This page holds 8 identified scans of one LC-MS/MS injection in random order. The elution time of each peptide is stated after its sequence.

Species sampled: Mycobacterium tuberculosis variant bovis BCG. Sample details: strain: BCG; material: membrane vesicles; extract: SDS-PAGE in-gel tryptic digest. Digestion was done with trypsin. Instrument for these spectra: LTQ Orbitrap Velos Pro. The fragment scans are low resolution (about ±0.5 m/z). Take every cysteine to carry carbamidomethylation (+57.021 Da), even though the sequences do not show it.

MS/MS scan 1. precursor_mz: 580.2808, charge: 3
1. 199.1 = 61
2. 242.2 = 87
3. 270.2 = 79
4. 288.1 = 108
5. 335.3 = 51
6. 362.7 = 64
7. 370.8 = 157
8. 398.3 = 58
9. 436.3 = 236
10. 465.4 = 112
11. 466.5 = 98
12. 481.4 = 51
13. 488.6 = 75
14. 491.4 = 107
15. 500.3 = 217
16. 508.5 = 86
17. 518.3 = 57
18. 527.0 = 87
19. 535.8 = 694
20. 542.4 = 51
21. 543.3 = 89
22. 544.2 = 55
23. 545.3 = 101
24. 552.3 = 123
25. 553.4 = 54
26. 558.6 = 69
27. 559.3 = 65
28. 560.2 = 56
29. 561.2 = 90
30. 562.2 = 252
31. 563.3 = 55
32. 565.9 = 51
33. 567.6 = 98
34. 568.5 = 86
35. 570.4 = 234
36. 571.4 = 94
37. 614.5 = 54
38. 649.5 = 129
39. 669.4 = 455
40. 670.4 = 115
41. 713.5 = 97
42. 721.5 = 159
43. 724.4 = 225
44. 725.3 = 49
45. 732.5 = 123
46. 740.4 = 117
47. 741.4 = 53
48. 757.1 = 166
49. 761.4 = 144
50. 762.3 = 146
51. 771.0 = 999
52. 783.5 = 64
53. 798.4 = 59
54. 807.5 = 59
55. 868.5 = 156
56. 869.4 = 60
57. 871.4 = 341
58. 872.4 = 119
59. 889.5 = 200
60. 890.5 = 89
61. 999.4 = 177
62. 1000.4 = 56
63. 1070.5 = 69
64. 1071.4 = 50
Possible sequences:
- VVDGAQVAQFM(+15.99)CELR (very high)
Marked peaks:
- 288.1: y2
- 724.4: y5
- 871.4: y6
- 436.3: y6++
- 999.4: y7
- 500.3: y7++
- 1070.5: y8
- 535.8: y8++
- 649.5: y10++
- 713.5: y12++
- 771.0: y13++
- 199.1: b2
- 570.4: b6
- 669.4: b7
- 335.3: b7++
- 740.4: b8
- 370.8: b8++
- 868.5: b9
- 508.5: b10++
- 270.2: y2-H2O
- 559.3: y4-H2O
- 491.4: y7-H2O++
- 552.3: b6-H2O
- 542.4: a6
- 553.4: b6-H2O iso1
- 571.4: b6 iso1
- 670.4: b7 iso1
- 725.3: y5 iso1
- 741.4: b8 iso1
- 869.4: b9 iso1
- 872.4: y6 iso1
- 1000.4: y7 iso1
- 1071.4: y8 iso1
RT (min): 30.9

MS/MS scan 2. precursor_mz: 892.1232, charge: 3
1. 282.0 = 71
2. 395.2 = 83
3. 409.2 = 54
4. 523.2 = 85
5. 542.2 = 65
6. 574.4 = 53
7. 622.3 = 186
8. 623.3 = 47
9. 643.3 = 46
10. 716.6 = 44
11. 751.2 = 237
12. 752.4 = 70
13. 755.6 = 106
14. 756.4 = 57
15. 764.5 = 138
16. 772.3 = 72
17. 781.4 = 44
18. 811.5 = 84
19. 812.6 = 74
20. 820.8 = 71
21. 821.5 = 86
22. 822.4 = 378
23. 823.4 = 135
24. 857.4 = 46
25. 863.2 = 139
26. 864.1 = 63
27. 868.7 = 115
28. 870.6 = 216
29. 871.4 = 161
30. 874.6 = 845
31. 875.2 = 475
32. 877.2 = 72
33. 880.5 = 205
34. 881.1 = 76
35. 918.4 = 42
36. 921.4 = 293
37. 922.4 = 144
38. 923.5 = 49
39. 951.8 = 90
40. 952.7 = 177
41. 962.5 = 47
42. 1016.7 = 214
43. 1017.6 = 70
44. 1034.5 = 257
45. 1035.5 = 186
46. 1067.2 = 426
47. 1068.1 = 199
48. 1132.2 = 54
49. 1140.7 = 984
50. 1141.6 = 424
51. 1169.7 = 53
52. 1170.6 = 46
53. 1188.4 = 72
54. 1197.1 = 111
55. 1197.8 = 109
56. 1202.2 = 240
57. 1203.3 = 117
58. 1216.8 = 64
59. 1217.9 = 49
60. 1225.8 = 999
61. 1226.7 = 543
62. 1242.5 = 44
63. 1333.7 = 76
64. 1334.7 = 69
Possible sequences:
- SHGIFTEVNQEVGEIIVAEVNHPR (very high)
Marked peaks:
- 409.2: y3
- 523.2: y4
- 622.3: y5
- 751.2: y6
- 822.4: y7
- 921.4: y8
- 1034.5: y9
- 574.4: y10++
- 1333.7: y12
- 781.4: y14++
- 951.8: y17++
- 1016.7: y18++
- 1067.2: y19++
- 1140.7: y20++
- 1197.1: y21++
- 1225.8: y22++
- 863.2: y23+++
- 282.0: b3
- 395.2: b4
- 542.2: b5
- 643.3: b6
- 772.3: b7
- 1242.5: b11
- 764.5: b14++
- 820.8: b15++
- 962.5: b18++
- 1202.2: b22++
- 1216.8: y22-H2O++
- 623.3: y5 iso1
- 752.4: y6 iso1
- 823.4: y7 iso1
- 922.4: y8 iso1
- 1035.5: y9 iso1
- 1334.7: y12 iso1
RT (min): 38.8

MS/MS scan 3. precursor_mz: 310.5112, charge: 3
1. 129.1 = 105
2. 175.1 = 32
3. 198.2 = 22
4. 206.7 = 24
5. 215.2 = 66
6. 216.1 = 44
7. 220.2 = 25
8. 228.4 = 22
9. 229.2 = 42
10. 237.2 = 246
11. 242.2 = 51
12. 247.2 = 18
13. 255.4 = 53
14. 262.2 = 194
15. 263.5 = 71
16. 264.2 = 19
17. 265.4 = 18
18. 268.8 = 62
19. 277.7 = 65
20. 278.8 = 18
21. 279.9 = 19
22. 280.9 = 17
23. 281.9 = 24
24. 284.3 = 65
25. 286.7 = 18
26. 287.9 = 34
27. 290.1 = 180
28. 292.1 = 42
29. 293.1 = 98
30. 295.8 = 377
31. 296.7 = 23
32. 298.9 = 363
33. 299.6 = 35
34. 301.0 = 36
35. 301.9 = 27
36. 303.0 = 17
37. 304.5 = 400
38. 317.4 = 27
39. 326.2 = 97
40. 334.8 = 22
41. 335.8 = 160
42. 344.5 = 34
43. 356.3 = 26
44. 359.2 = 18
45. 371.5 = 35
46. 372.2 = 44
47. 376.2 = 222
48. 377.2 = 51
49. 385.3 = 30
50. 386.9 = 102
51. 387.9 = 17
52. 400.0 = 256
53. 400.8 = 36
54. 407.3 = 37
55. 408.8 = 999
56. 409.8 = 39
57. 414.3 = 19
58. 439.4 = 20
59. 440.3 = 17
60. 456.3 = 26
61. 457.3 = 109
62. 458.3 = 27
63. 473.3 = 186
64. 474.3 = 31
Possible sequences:
- LKNTPNSR (very high)
Marked peaks:
- 175.1: y1
- 262.2: y2
- 376.2: y3
- 473.3: y4
- 237.2: y4++
- 408.8: y7++
- 242.2: b2
- 356.3: b3
- 457.3: b4
- 335.8: y6-H2O++
- 400.0: y7-H2O++
- 304.5: prec-H2O+++
- 377.2: y3 iso1
- 458.3: b4 iso1
- 474.3: y4 iso1
RT (min): 13.5

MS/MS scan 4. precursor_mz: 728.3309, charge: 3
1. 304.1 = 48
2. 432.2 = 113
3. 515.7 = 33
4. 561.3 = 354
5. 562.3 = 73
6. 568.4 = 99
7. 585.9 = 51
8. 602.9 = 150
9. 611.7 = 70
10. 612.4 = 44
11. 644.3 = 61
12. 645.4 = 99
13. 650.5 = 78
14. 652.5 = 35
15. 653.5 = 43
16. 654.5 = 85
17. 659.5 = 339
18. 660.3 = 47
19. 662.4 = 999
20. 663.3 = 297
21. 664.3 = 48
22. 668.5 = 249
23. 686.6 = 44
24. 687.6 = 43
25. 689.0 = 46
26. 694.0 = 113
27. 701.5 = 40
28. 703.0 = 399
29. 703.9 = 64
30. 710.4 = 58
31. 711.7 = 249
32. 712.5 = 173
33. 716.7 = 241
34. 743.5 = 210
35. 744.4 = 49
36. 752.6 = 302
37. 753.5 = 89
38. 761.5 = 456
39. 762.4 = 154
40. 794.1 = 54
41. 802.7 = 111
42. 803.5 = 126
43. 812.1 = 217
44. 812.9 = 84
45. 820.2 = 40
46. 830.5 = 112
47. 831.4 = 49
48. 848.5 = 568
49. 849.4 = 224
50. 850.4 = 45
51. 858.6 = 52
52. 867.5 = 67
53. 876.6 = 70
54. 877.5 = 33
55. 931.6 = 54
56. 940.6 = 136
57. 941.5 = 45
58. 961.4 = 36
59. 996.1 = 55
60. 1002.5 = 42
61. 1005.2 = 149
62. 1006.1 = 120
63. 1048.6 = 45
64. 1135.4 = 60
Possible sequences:
- YVHDM(+15.99)ASWESLSVTEQER (very high)
Marked peaks:
- 304.1: y2
- 432.2: y3
- 561.3: y4
- 662.4: y5
- 848.5: y7
- 1048.6: y9
- 1135.4: b9
- 568.4: b9++
- 611.7: b10++
- 668.5: b11++
- 711.7: b12++
- 812.1: b14++
- 876.6: b15++
- 940.6: b16++
- 1005.2: b17++
- 645.4: y5-NH3
- 830.5: y7-H2O
- 602.9: b10-H2O++
- 659.5: b11-H2O++
- 703.0: b12-H2O++
- 752.6: b13-H2O++ or y13-H2O++
- 562.3: y4 iso1
- 663.3: y5 iso1
- 849.4: y7 iso1
RT (min): 28.7

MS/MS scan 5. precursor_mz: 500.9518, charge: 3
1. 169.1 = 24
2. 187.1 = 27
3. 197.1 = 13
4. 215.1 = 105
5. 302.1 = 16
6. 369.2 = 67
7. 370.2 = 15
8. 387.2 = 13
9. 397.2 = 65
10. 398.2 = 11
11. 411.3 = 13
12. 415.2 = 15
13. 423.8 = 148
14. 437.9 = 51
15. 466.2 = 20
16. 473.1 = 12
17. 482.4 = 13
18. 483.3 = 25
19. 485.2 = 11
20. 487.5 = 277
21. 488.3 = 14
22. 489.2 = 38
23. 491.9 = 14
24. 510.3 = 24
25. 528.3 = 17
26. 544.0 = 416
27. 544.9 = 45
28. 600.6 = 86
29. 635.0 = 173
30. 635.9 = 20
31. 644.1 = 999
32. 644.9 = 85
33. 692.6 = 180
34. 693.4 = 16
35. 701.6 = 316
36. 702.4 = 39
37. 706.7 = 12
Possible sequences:
- VDSLIVSIEDVRR (very high)
Marked peaks:
- 437.9: y7++
- 487.5: y8++
- 544.0: y9++
- 600.6: y10++
- 644.1: y11++
- 701.6: y12++
- 215.1: b2
- 635.0: y11-H2O++
- 423.8: y11-H2O+++
- 692.6: y12-H2O++
- 397.2: b4-H2O
- 510.3: b5-H2O
- 187.1: a2
- 398.2: b4-H2O iso1
RT (min): 32.7

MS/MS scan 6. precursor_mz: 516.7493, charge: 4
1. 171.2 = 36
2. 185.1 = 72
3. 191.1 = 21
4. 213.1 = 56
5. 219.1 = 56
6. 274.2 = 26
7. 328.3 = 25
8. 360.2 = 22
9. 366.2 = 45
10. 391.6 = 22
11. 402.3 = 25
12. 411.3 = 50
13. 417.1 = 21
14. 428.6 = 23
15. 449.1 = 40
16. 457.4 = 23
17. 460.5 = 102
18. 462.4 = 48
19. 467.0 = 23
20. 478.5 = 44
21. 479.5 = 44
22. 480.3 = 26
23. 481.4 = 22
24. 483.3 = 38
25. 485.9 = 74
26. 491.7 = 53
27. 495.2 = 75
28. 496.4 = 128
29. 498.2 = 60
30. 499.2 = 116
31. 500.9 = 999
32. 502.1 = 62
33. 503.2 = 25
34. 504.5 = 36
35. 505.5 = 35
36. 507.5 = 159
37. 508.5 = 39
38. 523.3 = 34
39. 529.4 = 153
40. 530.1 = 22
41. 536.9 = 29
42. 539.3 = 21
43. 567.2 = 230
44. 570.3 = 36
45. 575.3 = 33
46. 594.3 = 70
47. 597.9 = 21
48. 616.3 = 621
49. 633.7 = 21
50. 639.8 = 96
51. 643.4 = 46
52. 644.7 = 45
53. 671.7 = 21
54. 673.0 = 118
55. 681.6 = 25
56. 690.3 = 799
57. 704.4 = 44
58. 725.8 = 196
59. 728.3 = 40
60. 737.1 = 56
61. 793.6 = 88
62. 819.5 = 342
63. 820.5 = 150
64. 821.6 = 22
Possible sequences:
- M(+15.99)AFLLQGDHDAYFQHVR (very high)
Marked peaks:
- 274.2: y2
- 411.3: y3
- 539.3: y4
- 673.0: y11++
- 793.6: y13++
- 529.4: y13+++
- 567.2: y14+++
- 616.3: y15+++
- 639.8: y16+++
- 219.1: b2
- 366.2: b3
- 690.3: b12++
- 191.1: a2
RT (min): 29.9

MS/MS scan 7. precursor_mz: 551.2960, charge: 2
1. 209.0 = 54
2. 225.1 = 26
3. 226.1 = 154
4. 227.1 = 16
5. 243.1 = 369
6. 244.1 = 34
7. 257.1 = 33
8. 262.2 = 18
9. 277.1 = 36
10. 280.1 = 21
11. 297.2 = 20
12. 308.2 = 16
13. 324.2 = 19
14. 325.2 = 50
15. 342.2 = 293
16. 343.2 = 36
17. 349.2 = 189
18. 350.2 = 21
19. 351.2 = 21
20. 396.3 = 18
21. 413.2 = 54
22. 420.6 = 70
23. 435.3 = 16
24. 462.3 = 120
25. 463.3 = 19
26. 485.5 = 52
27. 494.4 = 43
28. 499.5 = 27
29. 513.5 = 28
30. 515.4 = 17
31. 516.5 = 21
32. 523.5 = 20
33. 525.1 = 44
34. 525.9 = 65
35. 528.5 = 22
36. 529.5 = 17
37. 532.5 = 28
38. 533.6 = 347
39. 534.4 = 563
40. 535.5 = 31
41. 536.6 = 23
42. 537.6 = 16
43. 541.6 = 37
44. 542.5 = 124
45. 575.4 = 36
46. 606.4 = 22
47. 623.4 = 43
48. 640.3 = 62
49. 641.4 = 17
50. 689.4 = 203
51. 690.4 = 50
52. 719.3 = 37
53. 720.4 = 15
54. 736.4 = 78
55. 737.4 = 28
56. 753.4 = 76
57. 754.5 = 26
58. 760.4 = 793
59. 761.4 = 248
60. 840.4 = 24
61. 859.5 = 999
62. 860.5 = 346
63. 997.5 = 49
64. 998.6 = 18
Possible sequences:
- NQVANIISDK (very high)
Marked peaks:
- 262.2: y2
- 349.2: y3
- 462.3: y4
- 575.4: y5
- 689.4: y6
- 760.4: y7
- 859.5: y8
- 494.4: y9++
- 243.1: b2
- 342.2: b3
- 413.2: b4
- 640.3: b6
- 753.4: b7
- 840.4: b8
- 225.1: b2-H2O
- 226.1: b2-NH3
- 324.2: b3-H2O
- 325.2: b3-NH3
- 623.4: b6-NH3
- 736.4: b7-NH3
- 542.5: prec-H2O++
- 350.2: y3 iso1
- 463.3: y4 iso1
- 641.4: b6 iso1
- 690.4: y6 iso1
- 737.4: b7-NH3 iso1
- 754.5: b7 iso1
- 761.4: y7 iso1
- 860.5: y8 iso1
RT (min): 25.8

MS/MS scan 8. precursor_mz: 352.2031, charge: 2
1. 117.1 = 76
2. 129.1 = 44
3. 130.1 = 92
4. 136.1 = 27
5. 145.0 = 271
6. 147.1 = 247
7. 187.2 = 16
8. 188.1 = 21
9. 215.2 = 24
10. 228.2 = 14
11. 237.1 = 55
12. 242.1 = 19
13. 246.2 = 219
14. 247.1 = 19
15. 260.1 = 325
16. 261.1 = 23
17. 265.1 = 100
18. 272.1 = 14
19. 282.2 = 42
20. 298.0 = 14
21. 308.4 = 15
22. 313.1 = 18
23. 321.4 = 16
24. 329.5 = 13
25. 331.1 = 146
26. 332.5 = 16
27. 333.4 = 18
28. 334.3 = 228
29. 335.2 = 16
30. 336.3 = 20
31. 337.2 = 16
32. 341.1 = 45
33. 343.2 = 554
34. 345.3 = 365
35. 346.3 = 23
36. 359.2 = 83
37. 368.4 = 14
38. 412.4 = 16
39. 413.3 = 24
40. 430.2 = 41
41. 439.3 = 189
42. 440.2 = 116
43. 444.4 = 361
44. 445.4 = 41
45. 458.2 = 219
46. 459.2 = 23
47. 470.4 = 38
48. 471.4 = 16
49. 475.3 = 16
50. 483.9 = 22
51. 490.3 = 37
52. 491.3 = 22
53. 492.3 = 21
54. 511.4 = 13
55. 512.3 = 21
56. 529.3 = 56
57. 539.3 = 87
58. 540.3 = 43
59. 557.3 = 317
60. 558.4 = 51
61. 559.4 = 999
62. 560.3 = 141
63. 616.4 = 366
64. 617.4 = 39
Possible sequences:
- SGDVVVK (very high)
Marked peaks:
- 147.1: y1
- 246.2: y2
- 345.3: y3
- 444.4: y4
- 559.4: y5
- 616.4: y6
- 145.0: b2
- 260.1: b3
- 359.2: b4
- 458.2: b5
- 557.3: b6
- 129.1: y1-H2O
- 130.1: y1-NH3
- 341.1: b4-H2O
- 539.3: b6-H2O
- 117.1: a2
- 331.1: a4
- 430.2: a5
- 529.3: a6
- 343.2: prec-H2O++
- 445.4: y4 iso1
- 459.2: b5 iso1
- 558.4: b6 iso1
- 560.3: y5 iso1
- 617.4: y6 iso1
RT (min): 17.7